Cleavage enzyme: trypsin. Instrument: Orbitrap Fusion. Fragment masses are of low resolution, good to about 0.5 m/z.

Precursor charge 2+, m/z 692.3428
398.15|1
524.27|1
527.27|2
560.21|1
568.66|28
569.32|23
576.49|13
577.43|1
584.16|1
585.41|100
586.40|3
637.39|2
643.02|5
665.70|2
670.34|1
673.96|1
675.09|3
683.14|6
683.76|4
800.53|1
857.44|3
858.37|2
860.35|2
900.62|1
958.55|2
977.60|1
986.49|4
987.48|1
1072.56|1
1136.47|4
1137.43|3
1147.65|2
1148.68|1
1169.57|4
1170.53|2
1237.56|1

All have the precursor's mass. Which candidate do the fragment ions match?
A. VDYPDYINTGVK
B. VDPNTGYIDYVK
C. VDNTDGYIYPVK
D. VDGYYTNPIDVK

(B)
Number of matched b and y ions: 5 for A, 13 for B, 4 for C and 4 for D.

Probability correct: 0.99
Matched peaks: 524.27 is y4+, 637.39 is y5+, 857.44 is y7+, 1169.57 is y10+, 585.41 is y10++, 643.02 is y11++, 1237.56 is b11+, 576.49 is y10-H2O++, 858.37 is y7+ iso1, 1170.53 is y10+ iso1